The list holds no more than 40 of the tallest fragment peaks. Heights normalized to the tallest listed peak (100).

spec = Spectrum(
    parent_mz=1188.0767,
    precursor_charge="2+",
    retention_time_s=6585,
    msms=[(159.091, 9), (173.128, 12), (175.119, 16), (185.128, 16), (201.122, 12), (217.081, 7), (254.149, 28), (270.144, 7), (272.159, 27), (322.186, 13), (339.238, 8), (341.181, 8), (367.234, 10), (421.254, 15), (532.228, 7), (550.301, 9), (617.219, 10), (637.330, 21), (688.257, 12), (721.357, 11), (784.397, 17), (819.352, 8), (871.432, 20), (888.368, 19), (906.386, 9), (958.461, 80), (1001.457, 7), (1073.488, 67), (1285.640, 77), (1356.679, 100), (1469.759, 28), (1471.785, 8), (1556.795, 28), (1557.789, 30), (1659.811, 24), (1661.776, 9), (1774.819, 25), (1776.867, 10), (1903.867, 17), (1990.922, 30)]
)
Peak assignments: 175.12 [y1]; 322.19 [y2]; 421.25 [y3]; 550.30 [y4]; 637.33 [y5]; 784.40 [y6]; 871.43 [y7]; 958.46 [y8]; 1073.49 [y9]; 1285.64 [y11]; 1356.68 [y12]; 1469.76 [y13]; 1556.80 [y14]; 1659.81 [y15]; 1774.82 [y16]; 1903.87 [y17]; 1990.92 [y18]; 185.13 [b2]; 272.16 [b3]; 819.35 [b8]; 906.39 [b9]; 254.15 [b3-18]; 367.23 [b4-18]; 888.37 [b9-18]; 1001.46 [b10-18]; 173.13 [internal SL-28]; 201.12 [internal SL]; 217.08 [internal SE]; 1557.79 [y14 13C]
Leading candidate: LASLSEDCSLAVLDSSFSEVFR
Confidence: confident, 99%
Calculated mass: 2374.1362 Da
Error: +1.1 ppm
Explained intensity: 89%
Organism: Rattus norvegicus

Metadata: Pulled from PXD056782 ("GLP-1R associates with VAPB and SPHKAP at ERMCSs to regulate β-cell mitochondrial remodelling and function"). The biological source of the sample is Rattus norvegicus. Sample details: material: beta cell line (insulinoma cells); extract: anti-FLAG co-immunoprecipitate, on-bead tryptic digest. Proteins were proteolysed with trypsin. MS instrument: Q Exactive | fragmentation: HCD.